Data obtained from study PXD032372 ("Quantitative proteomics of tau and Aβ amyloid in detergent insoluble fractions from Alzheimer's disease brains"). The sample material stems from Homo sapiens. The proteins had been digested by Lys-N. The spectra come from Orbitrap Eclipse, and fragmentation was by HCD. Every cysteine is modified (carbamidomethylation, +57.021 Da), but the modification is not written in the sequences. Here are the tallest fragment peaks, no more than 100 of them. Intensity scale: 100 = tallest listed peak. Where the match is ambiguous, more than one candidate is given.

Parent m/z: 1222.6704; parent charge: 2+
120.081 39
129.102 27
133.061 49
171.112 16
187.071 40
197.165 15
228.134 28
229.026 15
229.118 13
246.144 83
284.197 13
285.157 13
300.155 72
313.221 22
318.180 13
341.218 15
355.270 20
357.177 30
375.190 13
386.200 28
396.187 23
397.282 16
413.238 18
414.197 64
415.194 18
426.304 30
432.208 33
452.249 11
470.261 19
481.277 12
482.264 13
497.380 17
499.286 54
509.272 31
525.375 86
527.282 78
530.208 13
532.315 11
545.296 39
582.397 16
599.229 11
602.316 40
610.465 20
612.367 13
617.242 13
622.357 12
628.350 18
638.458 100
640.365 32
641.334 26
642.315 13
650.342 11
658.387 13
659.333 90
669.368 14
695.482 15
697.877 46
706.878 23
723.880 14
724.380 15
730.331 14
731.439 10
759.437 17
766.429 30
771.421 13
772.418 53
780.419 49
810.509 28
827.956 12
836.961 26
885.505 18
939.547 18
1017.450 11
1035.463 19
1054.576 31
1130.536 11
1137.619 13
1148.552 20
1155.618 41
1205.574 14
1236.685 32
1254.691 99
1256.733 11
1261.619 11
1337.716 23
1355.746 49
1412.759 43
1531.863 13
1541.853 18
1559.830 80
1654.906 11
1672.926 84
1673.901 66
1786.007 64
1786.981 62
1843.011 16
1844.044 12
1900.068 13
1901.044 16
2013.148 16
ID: KLIAVIGDEDTVTGFLLGGIGELN, high
Mods: none; Chemical formula: C110H182N26O36; Backbone bonds with an ion: 21 of 23; Protein's organism: Homo sapiens; Neutral mass: 2443.326 Da; Order not shown by the fragments: K1-I3
Marked peaks:
| m/z | ion |
|---|---|
| 133.061 | y1 |
| 246.144 | y2 |
| 375.190 | y3 |
| 432.208 | y4 |
| 545.296 | y5 |
| 602.316 | y6 |
| 659.333 | y7 |
| 772.418 | y8 |
| 885.505 | y9 |
| 355.270 | b3 |
| 426.304 | b4 |
| 525.375 | b5 |
| 638.458 | b6 |
| 695.482 | b7 |
| 810.509 | b8 |
| 939.547 | b9 |
| 1054.576 | b10 |
| 1155.618 | b11 |
| 1254.691 | b12 |
| 1355.746 | b13 |
| 1412.759 | b14 |
| 706.878 | b14^2 |
| 1559.830 | b15 |
| 780.419 | b15^2 |
| 1672.926 | b16 |
| 836.961 | b16^2 |
| 1786.007 | b17 |
| 1843.011 | b18 |
| 2013.148 | b20 |
| 228.134 | y2-H2O |
| 229.118 | y2-NH3 |
| 357.177 | y3-H2O |
| 414.197 | y4-H2O |
| 527.282 | y5-H2O |
| 641.334 | y7-H2O |
| 642.315 | y7-NH3 |
| 1137.619 | b11-H2O |
| 1236.685 | b12-H2O |
| 1337.716 | b13-H2O |
| 669.368 | b13-H2O^2 |
| 697.877 | b14-H2O^2 |
| 771.421 | b15-H2O^2 |
| 1654.906 | b16-H2O |
| 827.956 | b16-H2O^2 |
| 497.380 | a5 |
| 610.465 | a6 |
| 171.112 | int AV |
| 187.071 | int GE |
| 284.197 | int IAV |
| 285.157 | int GGIG |
| 300.155 | int IGE |
| 318.180 | int GFL |
| 341.218 | int AVIG |
| 397.282 | int LIAV |
| 413.238 | int IGEL |
| 120.081 | imm F |